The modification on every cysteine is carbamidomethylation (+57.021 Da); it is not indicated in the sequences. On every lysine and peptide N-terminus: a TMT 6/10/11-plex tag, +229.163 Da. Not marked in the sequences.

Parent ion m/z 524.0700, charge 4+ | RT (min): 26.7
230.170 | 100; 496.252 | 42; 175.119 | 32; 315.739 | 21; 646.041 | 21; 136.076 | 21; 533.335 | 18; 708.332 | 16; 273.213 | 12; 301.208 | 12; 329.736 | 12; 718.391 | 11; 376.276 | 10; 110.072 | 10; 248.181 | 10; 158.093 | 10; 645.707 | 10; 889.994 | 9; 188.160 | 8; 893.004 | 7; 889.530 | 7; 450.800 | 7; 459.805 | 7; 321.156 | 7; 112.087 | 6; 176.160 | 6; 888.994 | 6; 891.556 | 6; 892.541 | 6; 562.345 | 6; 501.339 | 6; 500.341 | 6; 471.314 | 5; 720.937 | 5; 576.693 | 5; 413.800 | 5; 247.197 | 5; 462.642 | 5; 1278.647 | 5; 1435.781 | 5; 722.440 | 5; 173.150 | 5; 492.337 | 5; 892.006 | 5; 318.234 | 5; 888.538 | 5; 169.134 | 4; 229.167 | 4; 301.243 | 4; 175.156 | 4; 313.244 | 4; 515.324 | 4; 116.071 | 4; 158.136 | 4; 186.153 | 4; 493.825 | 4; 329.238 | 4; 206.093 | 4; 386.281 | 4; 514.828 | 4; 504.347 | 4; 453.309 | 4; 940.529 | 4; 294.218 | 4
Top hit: AKPVSSKPDSAYR
Confidence: 90%
Mods: only the fixed ones
Mass error: +12.4 ppm
Matched intensity: 53%
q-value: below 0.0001
From protein: Fatty acid CoA ligase Acsl3 (Acsl3, Q9CZW4)
Position in protein: 57-69
Organism: Mus musculus
Observed mass: 2092.251 Da
Stretches of unproven order: P3-S5, P8-D9, A11-Y12
Peak annotations:
m/z 112.09: Imm-R-NH3
m/z 136.08: Imm-Y
m/z 158.09: y_1-NH3
m/z 175.12: y_1
m/z 230.17: whole tag
m/z 273.21: a_1
m/z 301.21: b_1
m/z 321.16: y_2-NH3
m/z 329.74: b_2++
m/z 462.64: b_7+++
m/z 471.31: b_5++
m/z 496.25: y_4
m/z 514.83: b_6++
m/z 533.34: b_9+++
m/z 562.35: b_10+++
m/z 708.33: y_6
m/z 718.39: y_11++
m/z 1435.78: y_11

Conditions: Sample: Mus musculus. Sample conditions: material: skeletal muscle. Protein digestion was performed with trypsin. Spectra were acquired on Q Exactive HF.